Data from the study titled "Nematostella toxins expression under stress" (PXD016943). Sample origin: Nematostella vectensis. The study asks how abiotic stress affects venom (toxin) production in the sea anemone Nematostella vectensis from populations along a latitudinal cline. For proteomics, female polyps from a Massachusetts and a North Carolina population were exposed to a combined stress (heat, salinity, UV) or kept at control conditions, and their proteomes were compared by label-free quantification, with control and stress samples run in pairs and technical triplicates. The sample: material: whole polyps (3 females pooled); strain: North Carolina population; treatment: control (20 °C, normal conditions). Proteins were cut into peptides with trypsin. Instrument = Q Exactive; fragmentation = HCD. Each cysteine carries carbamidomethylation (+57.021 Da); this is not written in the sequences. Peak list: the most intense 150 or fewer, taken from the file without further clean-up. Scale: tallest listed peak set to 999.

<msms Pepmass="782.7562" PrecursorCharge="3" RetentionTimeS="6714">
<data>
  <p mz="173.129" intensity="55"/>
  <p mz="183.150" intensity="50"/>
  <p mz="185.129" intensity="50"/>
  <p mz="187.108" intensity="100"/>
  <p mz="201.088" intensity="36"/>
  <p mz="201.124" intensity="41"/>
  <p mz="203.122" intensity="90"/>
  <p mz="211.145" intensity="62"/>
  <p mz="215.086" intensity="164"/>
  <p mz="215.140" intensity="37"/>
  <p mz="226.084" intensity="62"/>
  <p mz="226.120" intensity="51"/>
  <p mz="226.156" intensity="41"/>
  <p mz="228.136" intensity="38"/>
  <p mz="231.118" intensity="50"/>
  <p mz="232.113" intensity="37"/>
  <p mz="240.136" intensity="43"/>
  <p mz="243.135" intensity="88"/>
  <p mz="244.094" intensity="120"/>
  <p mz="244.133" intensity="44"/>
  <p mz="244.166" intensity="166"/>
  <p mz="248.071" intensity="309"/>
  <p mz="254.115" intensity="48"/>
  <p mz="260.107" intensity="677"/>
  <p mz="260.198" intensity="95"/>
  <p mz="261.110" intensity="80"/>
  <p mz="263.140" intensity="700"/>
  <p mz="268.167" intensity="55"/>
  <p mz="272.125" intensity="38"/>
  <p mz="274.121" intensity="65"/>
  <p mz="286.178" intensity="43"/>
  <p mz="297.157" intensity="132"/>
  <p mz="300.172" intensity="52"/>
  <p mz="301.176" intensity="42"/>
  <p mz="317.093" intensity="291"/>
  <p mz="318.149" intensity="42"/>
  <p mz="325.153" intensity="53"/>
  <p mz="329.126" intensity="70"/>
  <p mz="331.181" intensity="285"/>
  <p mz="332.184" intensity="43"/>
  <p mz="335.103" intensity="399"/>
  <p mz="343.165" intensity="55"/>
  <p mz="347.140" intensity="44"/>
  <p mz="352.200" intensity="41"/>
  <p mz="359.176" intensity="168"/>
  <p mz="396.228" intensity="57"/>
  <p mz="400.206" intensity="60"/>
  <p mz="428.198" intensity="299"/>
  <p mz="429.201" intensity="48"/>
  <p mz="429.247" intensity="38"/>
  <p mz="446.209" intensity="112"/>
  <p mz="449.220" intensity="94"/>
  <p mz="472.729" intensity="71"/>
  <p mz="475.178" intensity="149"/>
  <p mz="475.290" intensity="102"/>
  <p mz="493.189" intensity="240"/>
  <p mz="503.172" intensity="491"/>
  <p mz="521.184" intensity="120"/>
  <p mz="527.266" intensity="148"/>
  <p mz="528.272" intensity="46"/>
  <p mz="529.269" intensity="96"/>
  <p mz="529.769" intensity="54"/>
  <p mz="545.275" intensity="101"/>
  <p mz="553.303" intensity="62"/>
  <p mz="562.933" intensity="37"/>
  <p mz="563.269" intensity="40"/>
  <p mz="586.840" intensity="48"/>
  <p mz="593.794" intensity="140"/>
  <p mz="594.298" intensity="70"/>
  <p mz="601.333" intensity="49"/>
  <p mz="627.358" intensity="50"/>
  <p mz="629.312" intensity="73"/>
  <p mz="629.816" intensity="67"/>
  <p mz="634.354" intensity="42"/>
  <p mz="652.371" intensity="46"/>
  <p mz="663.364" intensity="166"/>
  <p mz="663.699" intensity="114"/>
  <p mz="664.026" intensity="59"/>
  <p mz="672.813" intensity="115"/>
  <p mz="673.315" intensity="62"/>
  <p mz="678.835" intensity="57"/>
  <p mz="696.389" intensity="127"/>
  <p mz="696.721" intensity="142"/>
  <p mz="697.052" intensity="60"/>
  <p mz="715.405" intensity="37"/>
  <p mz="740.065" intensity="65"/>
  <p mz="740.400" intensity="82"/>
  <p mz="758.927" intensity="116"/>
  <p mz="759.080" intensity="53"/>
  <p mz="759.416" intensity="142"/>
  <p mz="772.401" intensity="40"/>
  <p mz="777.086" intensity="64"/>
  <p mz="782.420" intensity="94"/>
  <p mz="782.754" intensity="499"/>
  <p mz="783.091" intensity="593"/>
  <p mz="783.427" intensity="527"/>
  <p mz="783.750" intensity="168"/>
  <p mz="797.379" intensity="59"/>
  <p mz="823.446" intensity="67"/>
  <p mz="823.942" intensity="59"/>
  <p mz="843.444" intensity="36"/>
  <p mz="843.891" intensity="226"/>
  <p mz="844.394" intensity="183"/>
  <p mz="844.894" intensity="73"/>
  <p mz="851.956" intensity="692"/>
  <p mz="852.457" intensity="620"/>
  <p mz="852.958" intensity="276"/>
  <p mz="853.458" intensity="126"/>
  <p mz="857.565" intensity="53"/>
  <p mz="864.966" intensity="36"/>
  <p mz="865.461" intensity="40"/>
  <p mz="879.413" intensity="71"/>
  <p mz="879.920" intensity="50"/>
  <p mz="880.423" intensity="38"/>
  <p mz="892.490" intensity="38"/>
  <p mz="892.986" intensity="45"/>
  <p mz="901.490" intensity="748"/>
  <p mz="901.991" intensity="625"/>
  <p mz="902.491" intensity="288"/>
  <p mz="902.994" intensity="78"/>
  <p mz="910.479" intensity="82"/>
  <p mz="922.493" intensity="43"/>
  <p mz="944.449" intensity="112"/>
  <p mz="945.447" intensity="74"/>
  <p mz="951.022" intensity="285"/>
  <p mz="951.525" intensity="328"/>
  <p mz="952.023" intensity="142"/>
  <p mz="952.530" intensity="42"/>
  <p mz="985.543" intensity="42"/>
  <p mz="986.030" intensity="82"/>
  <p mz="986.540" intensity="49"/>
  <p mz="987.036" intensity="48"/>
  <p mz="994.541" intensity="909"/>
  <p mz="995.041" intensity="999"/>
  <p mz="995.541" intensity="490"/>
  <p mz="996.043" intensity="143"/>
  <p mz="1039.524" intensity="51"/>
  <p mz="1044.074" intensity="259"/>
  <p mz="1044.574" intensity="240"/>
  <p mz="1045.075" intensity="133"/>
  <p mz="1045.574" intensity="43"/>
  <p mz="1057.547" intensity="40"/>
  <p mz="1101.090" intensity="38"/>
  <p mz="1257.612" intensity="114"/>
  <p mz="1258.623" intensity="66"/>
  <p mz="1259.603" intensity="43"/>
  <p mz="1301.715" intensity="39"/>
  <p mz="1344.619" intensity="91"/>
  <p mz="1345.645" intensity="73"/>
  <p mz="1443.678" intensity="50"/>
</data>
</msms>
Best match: AGMVSVVGESKEEADRILSQIK (confident, 99%)
PTMs: none
Monoisotopic mass: 2345.2261 Da
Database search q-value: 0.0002
Protein's organism: Nematostella vectensis
Stretches of unproven order: A1-G2, E13-D15, R16-L18, S19-Q20, I21-K22
Assignments: 173.129 -> int LS-CO | 187.108 -> int VS | 201.088 -> int EA | 201.124 -> int LS | 203.122 -> int MV-CO | 231.118 -> int MV | 232.113 -> a3 | 260.107 -> b3 | 260.198 -> y2 | 261.110 -> b3+i | 286.178 -> y5-NH3²⁺ | 318.149 -> int MVS | 331.181 -> a4 | 332.184 -> a4+i | 359.176 -> b4 | 428.198 -> b5-H2O | 429.201 -> b5-H2O+i | 446.209 -> b5 | 475.290 -> y4 | 527.266 -> b6-H2O | 528.272 -> b6-H2O+i | 545.275 -> b6 | 586.840 -> y10²⁺ | 678.835 -> b14-H2O²⁺ | 696.389 -> y19³⁺ | 696.721 -> y19³⁺+i | 697.052 -> y19³⁺+2i | 715.405 -> y12²⁺ | 740.065 -> y20³⁺ | 740.400 -> y20³⁺+i | 758.927 -> y13²⁺ | 782.754 -> p³⁺ | 783.091 -> p³⁺+i | 783.427 -> p³⁺+2i | 823.446 -> y14²⁺ | 823.942 -> y14²⁺+i | 843.444 -> y15-NH3²⁺ | 851.956 -> y15²⁺ | 852.457 -> y15²⁺+i | 852.958 -> y15²⁺+2i | 853.458 -> y15²⁺+3i | 857.565 -> y7 | 892.490 -> y16-H2O²⁺ | 892.986 -> y16-H2O²⁺+i | 901.490 -> y16²⁺ | 901.991 -> y16²⁺+i | 902.491 -> y16²⁺+2i | 902.994 -> y16²⁺+3i | 951.022 -> y17²⁺ | 951.525 -> y17²⁺+i | 952.023 -> y17²⁺+2i | 952.530 -> y17²⁺+3i | 985.543 -> y18-H2O²⁺ | 986.030 -> y18-NH3²⁺ | 986.540 -> y18-NH3²⁺+i | 987.036 -> y18-NH3²⁺+2i | 994.541 -> y18²⁺ | 995.041 -> y18²⁺+i | 995.541 -> y18²⁺+2i | 996.043 -> y18²⁺+3i | 1044.074 -> y19²⁺ | 1044.574 -> y19²⁺+i | 1045.075 -> y19²⁺+2i | 1045.574 -> y19²⁺+3i | 1101.090 -> y20-NH3²⁺ | 1301.715 -> y11